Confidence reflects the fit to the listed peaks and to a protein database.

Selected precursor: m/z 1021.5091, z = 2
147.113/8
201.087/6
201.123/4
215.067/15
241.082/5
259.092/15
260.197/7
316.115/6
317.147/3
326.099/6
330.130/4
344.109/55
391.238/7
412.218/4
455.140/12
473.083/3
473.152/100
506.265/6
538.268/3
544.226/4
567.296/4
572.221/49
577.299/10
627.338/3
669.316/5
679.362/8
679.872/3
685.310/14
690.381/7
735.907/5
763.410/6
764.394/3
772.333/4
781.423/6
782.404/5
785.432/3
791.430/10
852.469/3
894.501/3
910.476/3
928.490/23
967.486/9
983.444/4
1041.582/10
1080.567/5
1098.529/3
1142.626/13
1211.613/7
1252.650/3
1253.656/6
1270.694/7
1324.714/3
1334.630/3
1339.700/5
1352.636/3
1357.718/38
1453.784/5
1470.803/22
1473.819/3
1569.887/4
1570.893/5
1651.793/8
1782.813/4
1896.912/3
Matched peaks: y1 147.113 | internal AE 201.087 | internal IS 201.123 | b2 215.067 | internal EE-H2O 241.082 | internal EE 259.092 | y2 260.197 | a3 316.115 | internal SQT 317.147 | b3-H2O 326.099 | internal AEE 330.130 | b3 344.109 | y3 391.238 | b4-H2O 455.140 | b4 473.152 | y4 506.265 | a5 544.226 | b5 572.221 | y5 577.299 | y11-NH3^2 627.338 | y12^2 679.362 | b6 685.310 | y6 690.381 | y13^2 735.907 | b7 772.333 | y14^2 785.432 | y7 791.430 | y8-H2O 910.476 | y8 928.490 | b9-H2O 983.444 | y9 1041.582 | y10 1142.626 | y11-NH3 1253.656 | y11 1270.694 | b12-H2O 1334.630 | y12-H2O 1339.700 | b12 1352.636 | y12 1357.718 | y13-NH3 1453.784 | y13 1470.803 | y14 1569.887 | y14+i 1570.893 | b15 1651.793 | b16 1782.813
Match: (+27.99)-DAEEVISQTIHTIADMIK - very likely
Elemental formula: C87H144N22O32S
Monoisotopic mass: 2041.0038 Da
Share of listed intensity explained: 86%
Backbone bonds with an ion: 16 of 17
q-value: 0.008
Measured neutral mass: 2041.004 Da

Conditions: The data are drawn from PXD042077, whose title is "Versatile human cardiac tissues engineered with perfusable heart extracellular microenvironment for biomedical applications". Species sampled: Sus scrofa domesticus. Digestion enzyme: trypsin. Which instrument and fragmentation? Q Exactive HF and HCD.